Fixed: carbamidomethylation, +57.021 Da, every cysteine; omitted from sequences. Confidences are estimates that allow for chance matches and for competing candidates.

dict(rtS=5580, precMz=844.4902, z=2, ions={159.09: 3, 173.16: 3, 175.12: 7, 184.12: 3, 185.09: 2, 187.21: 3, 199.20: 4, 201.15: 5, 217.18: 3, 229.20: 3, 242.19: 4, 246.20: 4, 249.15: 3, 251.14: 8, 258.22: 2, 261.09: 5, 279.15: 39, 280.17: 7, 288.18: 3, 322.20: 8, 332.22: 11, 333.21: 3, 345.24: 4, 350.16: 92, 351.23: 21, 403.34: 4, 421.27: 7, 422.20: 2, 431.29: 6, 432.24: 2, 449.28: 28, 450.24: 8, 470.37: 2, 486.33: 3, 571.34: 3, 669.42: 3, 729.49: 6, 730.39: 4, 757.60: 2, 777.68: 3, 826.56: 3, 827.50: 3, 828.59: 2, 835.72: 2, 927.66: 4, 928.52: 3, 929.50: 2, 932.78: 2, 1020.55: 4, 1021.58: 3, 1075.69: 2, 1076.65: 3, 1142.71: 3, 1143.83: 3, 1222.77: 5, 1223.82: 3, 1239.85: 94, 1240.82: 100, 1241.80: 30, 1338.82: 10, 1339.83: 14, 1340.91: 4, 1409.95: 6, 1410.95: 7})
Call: (+27.99)-LHAVPSQGLWLLGLR 85%
PTMs: formylation on the N-terminus | Formula: C79H126N22O19 | Calculated mass: 1686.9570 Da | Error: +5.3 ppm | Backbone bonds with an ion: 9 of 14 | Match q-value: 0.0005 | Source protein: Tripartite motif-containing protein 72 (TRIM72, Q6ZMU5) | Position in protein: 372-386 | Stretches of unproven order: L1-H2, S6-Q7, G8-W10
Fragment annotation: 175.12 (y1), 288.18 (y2), 345.24 (y3), 571.34 (y5), 927.66 (y8), 1142.71 (y10), 1239.85 (y11), 1338.82 (y12), 1409.95 (y13), 279.15 (b2), 350.16 (b3), 449.28 (b4), 1222.77 (y11-NH3), 261.09 (b2-H2O), 332.22 (b3-H2O), 431.29 (b4-H2O), 251.14 (a2), 322.20 (a3), 421.27 (a4), 159.09 (imm W), 351.23 (b3 isotope), 450.24 (b4 isotope), 1143.83 (y10 isotope), 1223.82 (y11-NH3 isotope)

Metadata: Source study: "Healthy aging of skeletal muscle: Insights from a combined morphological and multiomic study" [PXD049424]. Biological source: Homo sapiens. Sample details: material: skeletal muscle biopsy; clinical group: healthy (no neuromuscular disorder); extract: whole tissue protein lysate, tryptic digest. Protein cleavage by trypsin. Instrument and fragmentation method: Orbitrap Fusion Lumos, HCD. Expect fragment mass errors of up to 0.5 m/z.